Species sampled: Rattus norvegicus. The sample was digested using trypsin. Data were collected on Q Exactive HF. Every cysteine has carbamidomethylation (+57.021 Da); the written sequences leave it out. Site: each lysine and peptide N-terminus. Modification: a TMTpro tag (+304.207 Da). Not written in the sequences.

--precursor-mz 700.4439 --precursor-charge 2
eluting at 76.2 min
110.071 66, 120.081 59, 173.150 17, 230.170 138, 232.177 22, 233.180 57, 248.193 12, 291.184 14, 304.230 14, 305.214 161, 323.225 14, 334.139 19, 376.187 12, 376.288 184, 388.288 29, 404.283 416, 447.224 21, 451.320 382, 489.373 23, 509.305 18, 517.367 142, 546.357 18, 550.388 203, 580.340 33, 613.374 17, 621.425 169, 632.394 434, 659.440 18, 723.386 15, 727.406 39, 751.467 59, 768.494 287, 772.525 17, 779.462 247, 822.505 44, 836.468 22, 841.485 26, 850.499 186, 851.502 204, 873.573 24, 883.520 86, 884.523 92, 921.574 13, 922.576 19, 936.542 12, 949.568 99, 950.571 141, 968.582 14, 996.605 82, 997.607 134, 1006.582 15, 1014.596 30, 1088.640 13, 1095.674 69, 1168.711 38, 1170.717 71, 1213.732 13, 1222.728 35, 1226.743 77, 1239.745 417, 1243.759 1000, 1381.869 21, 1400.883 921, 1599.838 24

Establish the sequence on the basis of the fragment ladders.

Precursor m/z = 700.4439, charge = 2+, neutral mass = 1398.873 Da.

Series: y; read from: C-terminus; start: water plus a proton (19.018):
y1 451.320: +432.302 = K(+304.21)
y2 550.388: +99.068 = V
y3 621.425: +71.037 = A
y4 768.494: +147.069 = F
y5 883.520: +115.026 = D
y6 996.605: +113.085 = L/I
Subtracting the last y ion from MH+: 403.28 = V with the terminal +304.21

The b ladder begins at 1.007 (a proton) and is read from the N-terminus:
b1 404.283: +403.276 = V with the terminal +304.21
b2 517.367: +113.084 = L/I
b3 632.394: +115.027 = D
b4 779.462: +147.068 = F
b5 850.499: +71.037 = A
b6 949.568: +99.069 = V
Last b ion to whole peptide (MH+, less water): 432.30 = K(+304.21)

Peptide: VIDFAVK | calculated mass: 1398.873 Da. The steps do not tell L from I, so the letters chosen there are not shown by the ladders.

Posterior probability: 99%
Annotation: 632.394: b3, 404.283: b1, 451.320: y1, 768.494: y4, 779.462: b4, 550.388: y2, 850.499: b5, 376.288: a1, 621.425: y3, 305.214: whole tag, 517.367: b2, 949.568: b6, 884.523: y5+i, 883.520: y5, 996.605: y6, 751.467: y4-17, 120.081: imm(F), 822.505: a5, 489.373: a2, 447.224: int(IDFA), 334.139: int(DFA), 921.574: a6, 376.187: int(IDF)